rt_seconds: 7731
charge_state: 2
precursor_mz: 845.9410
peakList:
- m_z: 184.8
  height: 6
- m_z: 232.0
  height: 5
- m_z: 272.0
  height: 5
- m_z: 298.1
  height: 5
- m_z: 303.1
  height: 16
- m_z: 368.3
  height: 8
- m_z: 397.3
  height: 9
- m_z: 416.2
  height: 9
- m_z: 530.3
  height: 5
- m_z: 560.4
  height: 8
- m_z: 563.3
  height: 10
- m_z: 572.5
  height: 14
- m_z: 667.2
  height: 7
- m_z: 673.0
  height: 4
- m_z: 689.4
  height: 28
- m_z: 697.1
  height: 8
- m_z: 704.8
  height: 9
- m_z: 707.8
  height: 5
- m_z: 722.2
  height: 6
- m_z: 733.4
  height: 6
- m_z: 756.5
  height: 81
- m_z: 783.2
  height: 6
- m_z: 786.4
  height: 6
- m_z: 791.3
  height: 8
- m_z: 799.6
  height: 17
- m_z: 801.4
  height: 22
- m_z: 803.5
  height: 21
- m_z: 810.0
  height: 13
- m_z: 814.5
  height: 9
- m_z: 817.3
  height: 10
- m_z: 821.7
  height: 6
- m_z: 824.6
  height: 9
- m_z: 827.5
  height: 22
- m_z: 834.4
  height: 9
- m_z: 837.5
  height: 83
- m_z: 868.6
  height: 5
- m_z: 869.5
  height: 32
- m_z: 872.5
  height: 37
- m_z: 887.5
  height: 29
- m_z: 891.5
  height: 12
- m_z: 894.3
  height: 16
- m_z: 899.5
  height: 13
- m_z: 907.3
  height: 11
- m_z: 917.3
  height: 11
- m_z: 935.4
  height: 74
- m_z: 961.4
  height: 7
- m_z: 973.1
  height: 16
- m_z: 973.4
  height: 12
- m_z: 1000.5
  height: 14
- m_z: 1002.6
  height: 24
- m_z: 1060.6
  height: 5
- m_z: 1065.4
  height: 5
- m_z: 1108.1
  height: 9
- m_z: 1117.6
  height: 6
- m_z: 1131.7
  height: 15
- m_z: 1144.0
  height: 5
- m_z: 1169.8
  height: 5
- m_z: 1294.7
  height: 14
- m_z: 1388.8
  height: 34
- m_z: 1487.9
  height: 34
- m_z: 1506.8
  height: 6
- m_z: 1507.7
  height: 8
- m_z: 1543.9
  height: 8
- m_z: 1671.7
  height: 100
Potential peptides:
- AILVYEDMPENIVGK (99%)
PTMs: none
Elemental formula: C76H123N17O24S
Monoisotopic mass: 1689.8648 Da
Intensity explained: 40%
Backbone bonds with an ion: 10 of 14
From protein: CBS domain-containing protein (dnm_014110, A0A975BH42)
Protein positions: 48-62
Order taken from the database: A1-I2, L3-V4, P9-E10, G14-K15
What each peak is: 303.1 [y3], 416.2 [y4], 530.3 [y5], 756.5 [y7], 887.5 [y8], 1002.6 [y9], 1131.7 [y10], 1294.7 [y11], 1506.8 [y13], 397.3 [b4], 560.4 [b5], 689.4 [b6], 935.4 [b8], 1388.8 [b12], 1487.9 [b13], 869.5 [y8-H2O], 786.4 [b7-H2O]

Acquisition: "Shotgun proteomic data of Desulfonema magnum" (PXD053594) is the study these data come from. Sample origin: Desulfonema magnum str. Montpellier. Sample details: material: cells; medium: phenylacetate; extract: whole-cell lysate, in-solution tryptic digest (shotgun). The protease here was trypsin. Measured on Bruker Daltonics amaZon series. Fragment m/z values are accurate only to about 0.5.